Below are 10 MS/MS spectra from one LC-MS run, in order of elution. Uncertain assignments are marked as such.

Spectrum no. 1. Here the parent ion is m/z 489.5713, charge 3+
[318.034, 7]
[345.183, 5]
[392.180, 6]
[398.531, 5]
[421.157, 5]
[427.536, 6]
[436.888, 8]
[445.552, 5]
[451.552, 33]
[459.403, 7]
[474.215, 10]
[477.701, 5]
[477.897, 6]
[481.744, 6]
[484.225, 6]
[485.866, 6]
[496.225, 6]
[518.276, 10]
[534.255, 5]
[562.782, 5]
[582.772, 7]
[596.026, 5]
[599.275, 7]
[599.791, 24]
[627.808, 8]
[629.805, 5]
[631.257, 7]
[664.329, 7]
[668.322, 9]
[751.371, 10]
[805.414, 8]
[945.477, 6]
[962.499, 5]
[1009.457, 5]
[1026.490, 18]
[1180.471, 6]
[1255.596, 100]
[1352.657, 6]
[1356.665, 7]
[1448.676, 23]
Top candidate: unknown
Observed mass: 1465.692 Da

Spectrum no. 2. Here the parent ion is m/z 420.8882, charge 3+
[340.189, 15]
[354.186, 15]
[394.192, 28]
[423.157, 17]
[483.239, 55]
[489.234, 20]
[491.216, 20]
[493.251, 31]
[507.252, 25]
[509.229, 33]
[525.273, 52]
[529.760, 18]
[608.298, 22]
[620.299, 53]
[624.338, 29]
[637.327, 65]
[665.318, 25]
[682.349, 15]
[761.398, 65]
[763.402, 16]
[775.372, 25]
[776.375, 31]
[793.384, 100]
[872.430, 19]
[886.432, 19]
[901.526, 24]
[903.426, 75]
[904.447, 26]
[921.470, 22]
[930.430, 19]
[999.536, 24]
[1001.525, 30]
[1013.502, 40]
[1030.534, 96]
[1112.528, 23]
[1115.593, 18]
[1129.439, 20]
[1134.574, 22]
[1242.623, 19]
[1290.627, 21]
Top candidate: KELEHVGQHAL, fairly confident
Elemental formula: C55H89N17O17
Error: -15.4 ppm
Bond coverage: 5 of 10
Observed mass: 1259.643 Da
Residues the ladder does not order: K1-E4, G7-Q8, A10-L11
Assignments: 340.189 [y3] | 483.239 [b4-NH3] | 493.251 [y9-H2O++] | 509.229 [internal-ELEH] | 525.273 [y5] | 529.760 [b9++] | 620.299 [b5-NH3] | 624.338 [y6] | 637.327 [b5] | 761.398 [y7] | 776.375 [b7-NH3] | 872.430 [y8-H2O] | 904.447 [b8-NH3] | 921.470 [b8] | 1112.528 [b10-NH3]

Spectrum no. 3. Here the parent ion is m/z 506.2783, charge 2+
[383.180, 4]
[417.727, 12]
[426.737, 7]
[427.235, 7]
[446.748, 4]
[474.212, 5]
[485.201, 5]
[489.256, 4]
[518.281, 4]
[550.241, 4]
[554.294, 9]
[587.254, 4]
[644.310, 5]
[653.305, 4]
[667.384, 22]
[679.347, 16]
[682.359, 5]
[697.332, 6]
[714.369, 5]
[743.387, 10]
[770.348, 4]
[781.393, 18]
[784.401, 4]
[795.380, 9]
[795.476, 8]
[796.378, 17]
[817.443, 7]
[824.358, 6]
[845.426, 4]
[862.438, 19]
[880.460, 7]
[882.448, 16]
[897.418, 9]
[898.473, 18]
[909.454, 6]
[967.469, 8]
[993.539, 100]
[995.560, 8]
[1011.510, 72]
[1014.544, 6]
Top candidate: unknown
Observed mass: 1010.542 Da

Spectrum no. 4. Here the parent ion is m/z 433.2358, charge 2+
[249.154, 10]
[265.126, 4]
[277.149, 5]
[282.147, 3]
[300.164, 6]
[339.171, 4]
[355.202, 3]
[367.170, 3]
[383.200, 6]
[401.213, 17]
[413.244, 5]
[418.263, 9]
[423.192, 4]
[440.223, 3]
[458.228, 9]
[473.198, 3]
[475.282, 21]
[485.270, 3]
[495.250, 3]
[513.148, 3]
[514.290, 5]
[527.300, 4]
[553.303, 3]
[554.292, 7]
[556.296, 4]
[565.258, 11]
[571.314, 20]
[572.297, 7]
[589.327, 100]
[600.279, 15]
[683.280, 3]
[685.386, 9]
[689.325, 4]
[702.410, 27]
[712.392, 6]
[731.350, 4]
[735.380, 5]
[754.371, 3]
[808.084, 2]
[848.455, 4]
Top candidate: YINGKTGL, fairly confident
Elemental formula: C39H64N10O12
Error: -15.5 ppm
Bond coverage: 4 of 7
Observed mass: 864.457 Da
Residues the ladder does not order: K5-L8
Assignments: 249.154 [a2] | 277.149 [b2] | 300.164 [internal-NGK] | 401.213 [internal-NGKT] | 413.244 [internal-INGK] | 418.263 [y4] | 475.282 [y5] | 571.314 [y6-H2O] | 572.297 [y6-NH3] | 589.327 [y6] | 685.386 [y7-NH3] | 702.410 [y7]

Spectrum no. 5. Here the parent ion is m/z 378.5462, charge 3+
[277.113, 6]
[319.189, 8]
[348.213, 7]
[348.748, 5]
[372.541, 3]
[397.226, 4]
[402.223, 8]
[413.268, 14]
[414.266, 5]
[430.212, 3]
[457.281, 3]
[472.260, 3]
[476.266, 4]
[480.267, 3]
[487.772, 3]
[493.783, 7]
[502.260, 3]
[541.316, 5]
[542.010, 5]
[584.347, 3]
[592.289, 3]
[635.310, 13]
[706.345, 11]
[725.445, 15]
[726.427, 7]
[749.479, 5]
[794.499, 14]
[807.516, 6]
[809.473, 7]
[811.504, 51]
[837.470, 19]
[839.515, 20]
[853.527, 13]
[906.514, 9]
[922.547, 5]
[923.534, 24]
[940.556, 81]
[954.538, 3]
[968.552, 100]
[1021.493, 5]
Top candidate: no reliable match
Observed mass: 1132.617 Da

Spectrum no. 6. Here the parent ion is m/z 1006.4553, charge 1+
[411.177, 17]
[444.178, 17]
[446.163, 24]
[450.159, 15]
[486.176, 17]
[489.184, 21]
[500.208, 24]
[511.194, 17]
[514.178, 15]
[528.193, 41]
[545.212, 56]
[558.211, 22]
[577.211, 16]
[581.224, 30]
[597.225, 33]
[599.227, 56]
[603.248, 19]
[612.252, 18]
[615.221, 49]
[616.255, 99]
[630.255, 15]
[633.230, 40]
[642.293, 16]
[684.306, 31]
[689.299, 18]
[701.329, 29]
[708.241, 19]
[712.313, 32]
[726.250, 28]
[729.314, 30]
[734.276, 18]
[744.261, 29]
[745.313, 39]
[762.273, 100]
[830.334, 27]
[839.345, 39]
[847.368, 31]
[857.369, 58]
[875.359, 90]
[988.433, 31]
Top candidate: GESTEEELL, fairly confident; else ETGEESEII, doubtful
Another sequence also explains some of the peaks.
Elemental formula: C41H67N9O20
Error: -2.2 ppm
Bond coverage: 3 of 8
Observed mass: 1005.448 Da
Residues the ladder does not order: G1-E6
Assignments, taking the likeliest candidate: 486.176 [b5-H2O] | 489.184 [internal-TEEE] | 615.221 [b6-H2O] | 633.230 [b6] | 734.276 [a7] | 744.261 [b7-H2O] | 762.273 [b7] | 847.368 [a8] | 857.369 [b8-H2O] | 875.359 [b8] | 988.433 [parent-H2O]

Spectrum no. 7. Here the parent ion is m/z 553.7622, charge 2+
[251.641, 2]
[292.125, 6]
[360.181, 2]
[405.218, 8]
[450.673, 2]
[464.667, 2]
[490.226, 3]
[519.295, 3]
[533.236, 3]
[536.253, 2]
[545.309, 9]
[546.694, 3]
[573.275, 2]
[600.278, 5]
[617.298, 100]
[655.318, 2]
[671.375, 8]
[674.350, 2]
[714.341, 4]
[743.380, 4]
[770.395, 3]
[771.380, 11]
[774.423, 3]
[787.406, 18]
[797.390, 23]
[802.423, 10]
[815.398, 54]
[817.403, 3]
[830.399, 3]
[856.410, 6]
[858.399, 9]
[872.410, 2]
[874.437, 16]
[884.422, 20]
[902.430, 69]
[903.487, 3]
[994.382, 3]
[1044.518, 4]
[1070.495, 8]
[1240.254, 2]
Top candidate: RTFPDPTSW, fairly confident
Elemental formula: C51H71N13O15
Error: -8.5 ppm
Bond coverage: 6 of 8
Observed mass: 1105.510 Da
Residues the ladder does not order: R1-F3
Assignments: 251.641 [b4++] | 292.125 [y2] | 405.218 [b3] | 490.226 [y4] | 600.278 [b5-NH3] | 617.298 [b5] | 714.341 [b6] | 787.406 [a7] | 797.390 [b7-H2O] | 815.398 [b7] | 874.437 [a8] | 884.422 [b8-H2O] | 902.430 [b8]

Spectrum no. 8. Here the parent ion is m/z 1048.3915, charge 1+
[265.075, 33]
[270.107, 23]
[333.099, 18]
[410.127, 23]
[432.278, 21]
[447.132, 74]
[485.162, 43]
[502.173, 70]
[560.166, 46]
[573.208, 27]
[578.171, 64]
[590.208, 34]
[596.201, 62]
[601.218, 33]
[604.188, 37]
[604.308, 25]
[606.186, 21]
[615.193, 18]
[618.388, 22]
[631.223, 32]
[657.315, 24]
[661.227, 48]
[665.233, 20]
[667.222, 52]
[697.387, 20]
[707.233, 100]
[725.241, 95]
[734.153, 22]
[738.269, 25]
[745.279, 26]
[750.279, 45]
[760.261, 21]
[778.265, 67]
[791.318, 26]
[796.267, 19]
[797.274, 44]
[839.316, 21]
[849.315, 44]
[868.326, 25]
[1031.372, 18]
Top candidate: ESDDMFAAY, fairly confident
Elemental formula: C45H61N9O18S
Error: -1.2 ppm
Bond coverage: 4 of 8
Observed mass: 1047.384 Da
Residues the ladder does not order: E1-D4, A8-Y9
Assignments: 447.132 [b4] | 560.166 [b5-H2O] | 578.171 [b5] | 707.233 [b6-H2O] | 725.241 [b6] | 778.265 [b7-H2O] | 796.267 [b7] | 849.315 [b8-H2O] | 1031.372 [parent-NH3]

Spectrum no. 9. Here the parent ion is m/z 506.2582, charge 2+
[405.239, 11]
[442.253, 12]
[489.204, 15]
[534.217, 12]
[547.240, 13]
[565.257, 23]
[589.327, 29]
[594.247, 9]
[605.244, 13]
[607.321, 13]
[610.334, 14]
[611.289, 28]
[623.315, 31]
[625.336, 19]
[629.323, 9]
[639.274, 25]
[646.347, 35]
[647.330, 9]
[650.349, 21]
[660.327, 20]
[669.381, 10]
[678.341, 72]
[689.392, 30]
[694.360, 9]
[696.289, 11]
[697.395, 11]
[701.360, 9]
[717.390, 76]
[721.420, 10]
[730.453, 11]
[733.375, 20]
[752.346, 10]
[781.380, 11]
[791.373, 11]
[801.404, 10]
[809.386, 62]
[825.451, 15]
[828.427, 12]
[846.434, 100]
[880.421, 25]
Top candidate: GESKYLMAL, fairly confident
Elemental formula: C45H74N10O14S
Error: -8.7 ppm
Bond coverage: 6 of 8
Observed mass: 1010.502 Da
Residues the ladder does not order: G1-E2, S3-K4
Assignments: 547.240 [b5-H2O] | 565.257 [b5] | 610.334 [y5] | 650.349 [a6] | 660.327 [b6-H2O] | 678.341 [b6] | 781.380 [a7] | 791.373 [b7-H2O] | 809.386 [b7] | 825.451 [y7] | 880.421 [b8]

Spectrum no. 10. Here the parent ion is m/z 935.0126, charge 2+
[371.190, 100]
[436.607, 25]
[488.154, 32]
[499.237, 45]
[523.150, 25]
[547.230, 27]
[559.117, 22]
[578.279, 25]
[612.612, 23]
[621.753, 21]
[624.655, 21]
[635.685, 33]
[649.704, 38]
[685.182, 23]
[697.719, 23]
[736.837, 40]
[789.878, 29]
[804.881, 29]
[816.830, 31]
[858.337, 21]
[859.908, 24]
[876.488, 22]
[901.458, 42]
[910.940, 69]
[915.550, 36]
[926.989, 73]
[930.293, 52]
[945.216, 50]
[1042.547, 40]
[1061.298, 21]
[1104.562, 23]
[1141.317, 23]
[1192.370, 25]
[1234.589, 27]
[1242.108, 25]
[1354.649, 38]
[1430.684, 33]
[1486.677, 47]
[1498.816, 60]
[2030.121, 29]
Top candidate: no peptide assigned
Observed mass: 1868.011 Da

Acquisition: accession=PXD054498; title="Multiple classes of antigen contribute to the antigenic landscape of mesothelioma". Species: Homo sapiens. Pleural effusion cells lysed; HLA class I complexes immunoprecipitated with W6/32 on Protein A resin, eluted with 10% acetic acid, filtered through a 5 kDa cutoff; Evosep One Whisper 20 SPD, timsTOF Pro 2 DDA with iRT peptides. A protease was not used on the sample before the peptides were measured. Instrument used: Bruker Daltonics timsTOF series.